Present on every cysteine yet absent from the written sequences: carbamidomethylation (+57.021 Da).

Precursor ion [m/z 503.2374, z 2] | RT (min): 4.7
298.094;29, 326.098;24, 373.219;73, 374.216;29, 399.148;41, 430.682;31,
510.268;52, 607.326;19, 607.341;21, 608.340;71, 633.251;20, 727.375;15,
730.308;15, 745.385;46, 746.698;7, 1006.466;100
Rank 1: TCHPHPTR
Certainty: fairly confident, 90%
Other possibilities: none close
Calculated monoisotopic mass: 1004.4610 Da
Intensity explained: 31%
Cleavages seen: 3 of 7
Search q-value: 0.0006
From protein: Dihydrolipoyl dehydrogenase (CCNA_00346, A0A0H3C3C8)
Residues: 441-448
Taxon: Caulobacter vibrioides
Precursor neutral mass: 1004.460 Da
Order taken from the database: T1-H3, P4-H5, T7-R8
Assigned peaks: 373.219: y3, 607.326: y5, 399.148: b3, 633.251: b5, 730.308: b6, 727.375: y6-NH3

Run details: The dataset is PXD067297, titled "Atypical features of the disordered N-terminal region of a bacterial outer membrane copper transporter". Sample origin: Caulobacter vibrioides NA1000. Sample details: strain: NA1000; medium: PYE. The peptides result from digestion with trypsin. Run on timsTOF Pro.